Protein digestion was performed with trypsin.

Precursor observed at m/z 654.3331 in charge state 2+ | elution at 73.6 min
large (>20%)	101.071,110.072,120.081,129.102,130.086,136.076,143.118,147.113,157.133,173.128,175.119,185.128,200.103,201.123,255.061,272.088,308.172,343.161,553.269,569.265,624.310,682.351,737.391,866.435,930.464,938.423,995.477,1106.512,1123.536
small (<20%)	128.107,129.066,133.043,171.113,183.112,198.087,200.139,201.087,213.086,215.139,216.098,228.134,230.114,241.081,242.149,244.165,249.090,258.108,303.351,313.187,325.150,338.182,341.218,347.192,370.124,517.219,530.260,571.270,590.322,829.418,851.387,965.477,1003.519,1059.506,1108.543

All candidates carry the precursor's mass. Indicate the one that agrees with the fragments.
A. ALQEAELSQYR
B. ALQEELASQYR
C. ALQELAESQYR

Selected: B, ALQEELASQYR.

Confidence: 99%
Matched peaks: imm Q (101.071) | imm Y (136.076) | a2 (157.133) | y1 (175.119) | b2 (185.128) | SQ-H2O internal (198.087) | SQ internal (216.098) | QE-CO internal (230.114) | LQ internal (242.149) | QE internal (258.108) | b3 (313.187) | y2 (338.182) | y4 (553.269) | b5 (571.270) | y5 (624.310) | y6 (737.391) | y7 (866.435) | y8 (995.477) | y9-NH3 (1106.512) | y9 (1123.536)